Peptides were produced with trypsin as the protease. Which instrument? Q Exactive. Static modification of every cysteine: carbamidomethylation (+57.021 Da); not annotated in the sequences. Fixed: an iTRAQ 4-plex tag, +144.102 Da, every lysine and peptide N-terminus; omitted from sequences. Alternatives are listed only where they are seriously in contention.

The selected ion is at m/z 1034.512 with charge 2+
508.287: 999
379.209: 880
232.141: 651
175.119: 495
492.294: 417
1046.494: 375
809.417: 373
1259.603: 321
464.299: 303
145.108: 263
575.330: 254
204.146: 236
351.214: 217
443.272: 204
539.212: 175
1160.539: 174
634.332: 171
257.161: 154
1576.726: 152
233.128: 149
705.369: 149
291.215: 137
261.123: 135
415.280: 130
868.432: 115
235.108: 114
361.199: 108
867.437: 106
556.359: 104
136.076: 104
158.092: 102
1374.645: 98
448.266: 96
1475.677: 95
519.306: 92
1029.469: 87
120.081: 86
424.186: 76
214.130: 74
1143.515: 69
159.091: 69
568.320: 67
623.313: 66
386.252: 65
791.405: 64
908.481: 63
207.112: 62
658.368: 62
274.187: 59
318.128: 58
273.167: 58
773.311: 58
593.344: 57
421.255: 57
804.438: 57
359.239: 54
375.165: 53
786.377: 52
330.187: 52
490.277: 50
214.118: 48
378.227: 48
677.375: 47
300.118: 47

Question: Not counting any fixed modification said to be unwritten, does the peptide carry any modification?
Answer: Modifications to report: none.

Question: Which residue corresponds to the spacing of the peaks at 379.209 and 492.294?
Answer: Delta = 113.085; match: leucine or isoleucine (L/I) (residue mass 113.084).

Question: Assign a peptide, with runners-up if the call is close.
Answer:
1) SFITTDVNPYYDSFVR, probability 99%

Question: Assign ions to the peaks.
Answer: y4 508.287 | b2 379.209 | b1 232.141 | y1 175.119 | b3 492.294 | y8 1046.494 | b6 809.417 | y10 1259.603 | a3 464.299 | tag ion 145.108 | b4-H2O 575.330 | a1 204.146 | a2 351.214 | internal PYYD 539.212 | y9 1160.539 | y2-NH3 257.161 | y13 1576.726 | internal PY-CO 233.128 | internal PY 261.123 | internal SF 235.108 | b2-H2O 361.199 | imm(Y) 136.076 | y1-NH3 158.092 | y12 1475.677 | y8-NH3 1029.469 | imm(F) 120.081 | internal PYY 424.186 | y9-NH3 1143.515 | y5 623.313 | b6-H2O 791.405 | b7 908.481 | internal SF-CO 207.112 | y2 274.187 | internal TTD 318.128 | internal PYYDSF 773.311 | b4 593.344 | y3 421.255 | internal NPY 375.165 | y6 786.377 | y4-H2O 490.277 | internal VN 214.118 | internal TTD-H2O 300.118

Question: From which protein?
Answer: Leucine--tRNA ligase, cytoplasmic (Lars1, Q8BMJ2), residues 206 to 221.